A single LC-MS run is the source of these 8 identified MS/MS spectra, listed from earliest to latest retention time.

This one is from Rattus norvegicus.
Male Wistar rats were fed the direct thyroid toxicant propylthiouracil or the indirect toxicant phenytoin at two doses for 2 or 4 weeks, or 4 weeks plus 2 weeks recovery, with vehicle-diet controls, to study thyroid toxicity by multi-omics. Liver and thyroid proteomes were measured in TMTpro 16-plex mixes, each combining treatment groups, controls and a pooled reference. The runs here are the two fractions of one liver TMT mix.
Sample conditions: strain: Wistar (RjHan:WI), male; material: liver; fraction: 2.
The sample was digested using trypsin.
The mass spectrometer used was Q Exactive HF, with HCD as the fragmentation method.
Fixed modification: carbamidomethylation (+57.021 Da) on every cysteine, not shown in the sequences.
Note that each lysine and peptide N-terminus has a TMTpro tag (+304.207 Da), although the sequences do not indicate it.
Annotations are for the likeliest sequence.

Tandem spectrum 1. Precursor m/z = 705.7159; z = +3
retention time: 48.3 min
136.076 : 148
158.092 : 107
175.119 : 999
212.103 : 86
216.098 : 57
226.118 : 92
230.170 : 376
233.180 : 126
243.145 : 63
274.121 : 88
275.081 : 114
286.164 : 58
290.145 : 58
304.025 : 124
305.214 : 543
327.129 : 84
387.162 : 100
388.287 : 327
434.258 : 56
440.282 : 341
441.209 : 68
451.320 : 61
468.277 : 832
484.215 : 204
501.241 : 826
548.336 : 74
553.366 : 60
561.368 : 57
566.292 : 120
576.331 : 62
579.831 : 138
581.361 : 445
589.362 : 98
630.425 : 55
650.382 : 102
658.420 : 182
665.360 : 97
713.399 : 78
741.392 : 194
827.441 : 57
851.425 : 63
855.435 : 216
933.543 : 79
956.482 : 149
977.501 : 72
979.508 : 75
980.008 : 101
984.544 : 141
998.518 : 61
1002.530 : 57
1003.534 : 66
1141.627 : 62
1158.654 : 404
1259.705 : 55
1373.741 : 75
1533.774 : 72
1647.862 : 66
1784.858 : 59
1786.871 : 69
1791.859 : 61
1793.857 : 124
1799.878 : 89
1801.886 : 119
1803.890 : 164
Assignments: {"imm(Y)": 136.08, "y1-NH3": 158.09, "y1": 175.12, "internal-PN": 212.10, "internal-NT": 216.10, "internal-PQ": 226.12, "internal-LC": 274.12, "internal-CN": 275.08, "y2": 290.15, "tag ion": 305.21, "internal-PND": 327.13, "y3-NH3": 387.16, "a1": 440.28, "internal-NTPQ": 441.21, "b1": 468.28, "y4-NH3": 484.22, "y4": 501.24, "a2": 553.37, "internal-QK": 561.37, "y7++": 579.83, "b2": 581.36, "internal-PQK": 658.42, "a3": 713.40, "b3": 741.39, "a4": 827.44, "b4": 855.44, "y5": 933.54, "b5": 956.48, "internal-PQKPND": 984.54, "y7-NH3": 1141.63, "y7": 1158.65, "y8": 1259.71, "y9": 1373.74, "y10": 1533.77}
Call: YLCNTPQKPNDR selected as M+1
Estimated confidence: 99%

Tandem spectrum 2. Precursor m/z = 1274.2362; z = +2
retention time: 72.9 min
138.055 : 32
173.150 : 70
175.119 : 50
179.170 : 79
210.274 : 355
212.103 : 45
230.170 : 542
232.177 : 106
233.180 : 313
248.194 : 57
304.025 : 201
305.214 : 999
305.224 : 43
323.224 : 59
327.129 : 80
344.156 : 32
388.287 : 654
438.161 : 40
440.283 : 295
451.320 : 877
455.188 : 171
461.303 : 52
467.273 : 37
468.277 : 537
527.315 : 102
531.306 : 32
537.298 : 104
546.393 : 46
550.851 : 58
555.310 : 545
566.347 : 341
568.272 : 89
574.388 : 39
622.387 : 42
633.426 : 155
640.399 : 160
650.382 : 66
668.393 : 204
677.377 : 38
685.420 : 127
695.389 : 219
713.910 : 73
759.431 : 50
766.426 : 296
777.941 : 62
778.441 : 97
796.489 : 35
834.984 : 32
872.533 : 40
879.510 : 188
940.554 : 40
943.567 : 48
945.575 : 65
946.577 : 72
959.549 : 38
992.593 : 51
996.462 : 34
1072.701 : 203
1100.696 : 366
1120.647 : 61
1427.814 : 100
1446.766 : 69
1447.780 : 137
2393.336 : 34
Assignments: {"internal-PN": 212.10, "tag ion": 305.21, "internal-PND": 327.13, "a1": 440.28, "y1": 451.32, "internal-PNDQ": 455.19, "b1": 468.28, "a2": 527.32, "b2-H2O": 537.30, "internal-LK": 546.39, "b2": 555.31, "y2": 566.35, "internal-PNDQI": 568.27, "internal-SLK": 633.43, "a3": 640.40, "b3-H2O": 650.38, "b3": 668.39, "y3-H2O": 677.38, "y3": 695.39, "b7++": 713.91, "internal-KPND": 759.43, "y4": 766.43, "b8++": 777.94, "b8++ 13C": 778.44, "y5": 879.51, "y6": 992.59, "a4": 1072.70, "b4": 1100.70, "y7": 1120.65, "y10": 1446.77, "y10 13C": 1447.78}
Call: YSLKPNDQILAEDK selected as M+1
Estimated confidence: 99%

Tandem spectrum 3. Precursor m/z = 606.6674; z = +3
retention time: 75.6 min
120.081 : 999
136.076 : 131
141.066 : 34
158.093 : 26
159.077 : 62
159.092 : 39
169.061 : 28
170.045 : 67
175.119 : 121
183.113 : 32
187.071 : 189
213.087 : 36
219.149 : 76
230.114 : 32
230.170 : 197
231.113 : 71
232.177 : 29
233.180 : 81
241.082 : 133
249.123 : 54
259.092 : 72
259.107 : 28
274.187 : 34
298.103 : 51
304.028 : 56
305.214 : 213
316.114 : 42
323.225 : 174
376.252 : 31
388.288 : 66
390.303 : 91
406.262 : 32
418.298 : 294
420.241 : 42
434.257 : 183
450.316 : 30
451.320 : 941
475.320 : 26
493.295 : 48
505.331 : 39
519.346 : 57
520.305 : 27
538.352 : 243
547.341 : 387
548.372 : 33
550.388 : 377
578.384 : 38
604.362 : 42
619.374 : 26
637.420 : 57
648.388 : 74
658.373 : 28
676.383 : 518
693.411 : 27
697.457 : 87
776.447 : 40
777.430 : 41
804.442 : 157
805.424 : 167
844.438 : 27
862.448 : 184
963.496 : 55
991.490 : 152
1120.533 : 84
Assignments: {"imm(F)": 120.08, "internal-EG-CO": 159.08, "internal-EG-H2O": 169.06, "internal-EG": 187.07, "internal-EE-H2O": 241.08, "internal-EE": 259.09, "internal-EEG-H2O": 298.10, "tag ion": 305.21, "internal-EEG": 316.11, "a1": 390.30, "b1": 418.30, "y1": 451.32, "a2": 519.35, "b2": 547.34, "y2": 550.39, "a3": 648.39, "b3-H2O": 658.37, "b3": 676.38, "y3": 697.46, "a4": 777.43, "b4": 805.42, "b5-H2O": 844.44, "b5": 862.45, "a6": 963.50, "b6": 991.49, "b7": 1120.53}
Call: LEEEGEEFVK selected as M+1
Estimated confidence: 99%

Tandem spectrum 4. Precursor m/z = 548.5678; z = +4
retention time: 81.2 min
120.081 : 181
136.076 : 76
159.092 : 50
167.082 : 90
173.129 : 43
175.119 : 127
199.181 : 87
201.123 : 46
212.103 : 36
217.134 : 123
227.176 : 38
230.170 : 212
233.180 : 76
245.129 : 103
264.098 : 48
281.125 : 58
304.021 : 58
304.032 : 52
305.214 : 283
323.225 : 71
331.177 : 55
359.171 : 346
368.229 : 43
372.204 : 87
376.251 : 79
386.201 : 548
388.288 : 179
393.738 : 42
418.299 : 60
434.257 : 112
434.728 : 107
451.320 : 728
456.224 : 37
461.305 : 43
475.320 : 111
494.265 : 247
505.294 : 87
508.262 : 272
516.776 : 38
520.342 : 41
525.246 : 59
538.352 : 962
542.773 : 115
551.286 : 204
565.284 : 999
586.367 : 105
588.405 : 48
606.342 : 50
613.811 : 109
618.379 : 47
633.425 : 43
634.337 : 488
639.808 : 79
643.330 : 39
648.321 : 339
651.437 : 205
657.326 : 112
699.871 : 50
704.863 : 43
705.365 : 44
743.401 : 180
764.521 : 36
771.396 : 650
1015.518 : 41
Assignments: {"imm(F)": 120.08, "internal-SI-CO": 173.13, "internal-IL-CO": 199.18, "internal-SI": 201.12, "internal-NP": 212.10, "internal-PF-CO": 217.13, "internal-IL": 227.18, "internal-PF": 245.13, "tag ion": 305.21, "internal-PFN": 359.17, "b4++": 386.20, "b1": 434.26, "b5++": 434.73, "y1": 451.32, "internal-PFNP": 456.22, "b2": 505.29, "b6++": 508.26, "y2-H2O": 520.34, "y2": 538.35, "b7++": 565.28, "a3": 606.34, "b8++": 613.81, "y3-H2O": 633.43, "b3": 634.34, "b9-H2O++": 648.32, "y3": 651.44, "b9++": 657.33, "b10-H2O++": 704.86, "b10-H2O++ 13C": 705.37, "a4": 743.40, "y4": 764.52, "b4": 771.40, "b6": 1015.52}
Call: EAEHPFNPSILLSK selected as M+1
Estimated confidence: 99%

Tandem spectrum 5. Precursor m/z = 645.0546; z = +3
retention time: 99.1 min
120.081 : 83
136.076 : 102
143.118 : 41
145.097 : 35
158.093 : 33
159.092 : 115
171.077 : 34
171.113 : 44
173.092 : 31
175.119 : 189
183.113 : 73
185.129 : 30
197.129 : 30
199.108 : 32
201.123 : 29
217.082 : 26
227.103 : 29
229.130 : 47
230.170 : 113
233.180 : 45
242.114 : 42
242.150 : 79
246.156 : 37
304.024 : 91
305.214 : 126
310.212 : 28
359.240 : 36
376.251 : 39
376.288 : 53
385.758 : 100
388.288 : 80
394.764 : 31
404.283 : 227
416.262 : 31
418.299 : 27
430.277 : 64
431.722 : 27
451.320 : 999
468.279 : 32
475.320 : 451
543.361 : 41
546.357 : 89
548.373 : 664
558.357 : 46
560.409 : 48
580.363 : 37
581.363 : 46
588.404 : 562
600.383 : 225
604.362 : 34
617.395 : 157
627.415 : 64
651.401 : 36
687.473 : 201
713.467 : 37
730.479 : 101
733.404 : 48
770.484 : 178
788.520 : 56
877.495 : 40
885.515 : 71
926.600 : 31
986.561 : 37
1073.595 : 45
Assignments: {"y1-NH3": 158.09, "y1": 175.12, "y2-NH3": 229.13, "internal-GLA": 242.15, "y2": 246.16, "tag ion": 305.21, "y3": 359.24, "a1": 376.29, "b1": 404.28, "y4": 430.28, "b2": 475.32, "y5": 543.36, "a3": 560.41, "b3": 588.40, "y6": 600.38, "b4": 687.47, "y7": 713.47, "y8": 770.48, "b5": 788.52, "y9": 885.52, "y10": 986.56, "y11": 1073.60}
Call: VALVTASTDGIGLAIAR selected as M+1
Estimated confidence: 99%

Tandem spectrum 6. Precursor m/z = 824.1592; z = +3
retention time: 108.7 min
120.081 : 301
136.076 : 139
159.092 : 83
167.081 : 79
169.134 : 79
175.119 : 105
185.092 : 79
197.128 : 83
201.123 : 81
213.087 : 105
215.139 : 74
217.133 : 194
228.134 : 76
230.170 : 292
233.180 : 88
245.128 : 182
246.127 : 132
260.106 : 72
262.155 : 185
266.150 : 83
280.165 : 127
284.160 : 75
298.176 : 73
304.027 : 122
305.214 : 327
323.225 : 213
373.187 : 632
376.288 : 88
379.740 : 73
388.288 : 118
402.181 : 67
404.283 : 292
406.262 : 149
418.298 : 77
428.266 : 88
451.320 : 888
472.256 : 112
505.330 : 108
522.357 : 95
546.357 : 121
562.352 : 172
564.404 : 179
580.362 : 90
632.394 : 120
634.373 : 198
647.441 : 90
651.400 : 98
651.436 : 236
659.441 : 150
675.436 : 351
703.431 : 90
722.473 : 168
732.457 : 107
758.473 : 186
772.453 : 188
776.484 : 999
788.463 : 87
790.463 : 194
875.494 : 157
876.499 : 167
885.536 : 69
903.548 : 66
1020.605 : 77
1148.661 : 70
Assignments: {"imm(F)": 120.08, "tag ion": 305.21, "internal-PFQ": 373.19, "a1": 376.29, "internal-CLQ": 402.18, "b1": 404.28, "y1": 451.32, "internal-PFQV": 472.26, "b2": 505.33, "b3": 562.35, "y2": 564.40, "a4": 647.44, "y3": 651.44, "b4": 675.44, "y4": 722.47, "b5-H2O": 758.47, "b5": 776.48, "b7": 1020.61, "b8": 1148.66}
Call: VTGLTPFQVVCLQASLK selected as M+1
Estimated confidence: 90%

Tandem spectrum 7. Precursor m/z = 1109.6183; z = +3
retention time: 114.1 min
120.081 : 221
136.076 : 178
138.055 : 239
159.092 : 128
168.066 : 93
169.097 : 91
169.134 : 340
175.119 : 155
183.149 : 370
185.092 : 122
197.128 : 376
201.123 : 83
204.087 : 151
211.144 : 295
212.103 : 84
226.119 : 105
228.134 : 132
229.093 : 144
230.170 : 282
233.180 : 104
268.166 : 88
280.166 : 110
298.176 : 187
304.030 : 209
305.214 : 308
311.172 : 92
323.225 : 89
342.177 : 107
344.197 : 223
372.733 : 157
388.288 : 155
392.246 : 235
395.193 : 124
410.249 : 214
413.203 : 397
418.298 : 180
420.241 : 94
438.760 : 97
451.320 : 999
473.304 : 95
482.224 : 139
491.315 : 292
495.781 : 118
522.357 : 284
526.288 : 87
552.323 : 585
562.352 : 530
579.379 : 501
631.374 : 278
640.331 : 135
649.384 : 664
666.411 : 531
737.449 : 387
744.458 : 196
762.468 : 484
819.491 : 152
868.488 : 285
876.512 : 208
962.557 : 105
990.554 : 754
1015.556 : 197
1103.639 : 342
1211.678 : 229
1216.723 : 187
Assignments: {"imm(F)": 120.08, "internal-PV-CO": 169.13, "internal-PI-CO": 183.15, "internal-SP": 185.09, "internal-PV": 197.13, "internal-SI": 201.12, "internal-PI": 211.14, "internal-NP": 212.10, "internal-NI": 228.13, "internal-GGN": 229.09, "internal-SPI-H2O": 280.17, "internal-SPI": 298.18, "tag ion": 305.21, "internal-NPV": 311.17, "internal-IGGN": 342.18, "internal-PVF": 344.20, "b1": 392.25, "internal-PISD": 413.20, "y1": 451.32, "b2-H2O": 473.30, "b2": 491.32, "y2": 522.36, "internal-PISDL": 526.29, "b3": 562.35, "y3": 579.38, "b4-H2O": 631.37, "internal-PISDLN": 640.33, "b4": 649.38, "y4": 666.41, "y5": 737.45, "b5-H2O": 744.46, "b5": 762.47, "b6": 819.49, "y6": 868.49, "b7": 876.51, "a8": 962.56, "b8": 990.55, "y7": 1015.56, "b9": 1103.64, "y9": 1211.68, "b10": 1216.72}
Call: SVASIGGNIITASPISDLNPVFMASGAK selected as M+1
Estimated confidence: 98%

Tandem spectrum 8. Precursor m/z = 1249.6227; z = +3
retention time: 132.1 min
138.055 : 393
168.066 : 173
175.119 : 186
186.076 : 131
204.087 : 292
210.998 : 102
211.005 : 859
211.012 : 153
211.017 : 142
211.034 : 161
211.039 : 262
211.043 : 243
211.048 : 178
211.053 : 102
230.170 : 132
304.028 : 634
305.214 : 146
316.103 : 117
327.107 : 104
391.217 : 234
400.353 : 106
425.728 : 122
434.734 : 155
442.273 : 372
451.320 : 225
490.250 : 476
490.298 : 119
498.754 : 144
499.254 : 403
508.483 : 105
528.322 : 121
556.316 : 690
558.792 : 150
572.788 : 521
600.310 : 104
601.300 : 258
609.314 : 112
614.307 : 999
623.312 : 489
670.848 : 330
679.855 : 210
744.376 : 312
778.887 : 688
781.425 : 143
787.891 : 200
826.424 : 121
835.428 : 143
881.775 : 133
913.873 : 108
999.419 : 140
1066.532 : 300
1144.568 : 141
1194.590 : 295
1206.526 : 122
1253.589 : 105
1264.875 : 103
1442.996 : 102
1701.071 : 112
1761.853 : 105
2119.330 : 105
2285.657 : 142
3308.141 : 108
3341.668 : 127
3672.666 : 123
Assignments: {"y1": 175.12, "tag ion": 305.21, "b4++": 391.22, "b5-H2O++": 425.73, "b5++": 434.73, "b1": 442.27, "b6-H2O++": 490.25, "y4": 490.30, "b6++": 499.25, "a2": 528.32, "b2": 556.32, "b7++": 572.79, "b8-H2O++": 614.31, "b8++": 623.31, "b9-H2O++": 670.85, "b9++": 679.86, "b10++": 744.38, "b11-H2O++": 778.89, "b4": 781.43, "b11++": 787.89, "b12-H2O++": 835.43, "y10": 1066.53, "b7": 1144.57, "y12": 1194.59}
Call: HNPQSEFTLESLVATVTDMFGAGTETTSTTLR selected as M+1
Estimated confidence: 90%